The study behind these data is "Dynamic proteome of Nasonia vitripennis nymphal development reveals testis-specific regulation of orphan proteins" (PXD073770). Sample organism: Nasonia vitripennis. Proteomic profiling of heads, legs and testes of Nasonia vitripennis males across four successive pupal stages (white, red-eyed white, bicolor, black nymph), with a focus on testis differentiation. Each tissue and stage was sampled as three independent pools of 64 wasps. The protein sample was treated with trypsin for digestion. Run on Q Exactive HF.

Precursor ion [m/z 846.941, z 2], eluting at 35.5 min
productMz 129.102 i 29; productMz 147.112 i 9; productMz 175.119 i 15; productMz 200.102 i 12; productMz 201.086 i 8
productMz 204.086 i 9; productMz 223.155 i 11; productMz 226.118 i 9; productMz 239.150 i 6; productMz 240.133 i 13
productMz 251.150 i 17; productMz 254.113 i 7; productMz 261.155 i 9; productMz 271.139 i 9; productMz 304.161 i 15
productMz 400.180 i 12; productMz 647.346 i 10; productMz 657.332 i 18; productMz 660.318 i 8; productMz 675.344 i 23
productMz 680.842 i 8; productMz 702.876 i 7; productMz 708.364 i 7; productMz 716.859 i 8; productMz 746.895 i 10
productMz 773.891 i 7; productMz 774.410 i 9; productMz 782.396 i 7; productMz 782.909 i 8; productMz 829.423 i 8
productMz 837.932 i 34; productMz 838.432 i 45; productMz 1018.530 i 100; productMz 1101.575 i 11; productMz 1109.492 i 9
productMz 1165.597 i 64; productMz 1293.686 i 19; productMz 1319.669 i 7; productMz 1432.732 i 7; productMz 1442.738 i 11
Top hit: EAAQKFPNVKFEER
Estimated probability: 99%
Elemental formula: C76H117N21O23
Theoretical neutral mass: 1691.8631 Da
Intensity explained: 67%
Species: Nasonia vitripennis
Residues the ladder does not order: E1-A2, A3-Q4, P7-V9, K10-E12
Fragment annotation: 175.12 y1; 200.10 AQ internal; 201.09 b2; 254.11 b3-H2O; 271.14 AAQ internal; 304.16 y2; 400.18 b4; 647.35 y10++; 657.33 b6-H2O; 675.34 b6; 702.88 y11-NH3++; 708.36 y5; 746.90 y12++; 773.89 y13-NH3++; 837.93 p-H2O++; 838.43 p-NH3++; 1018.53 y8; 1165.60 y9; 1293.69 y10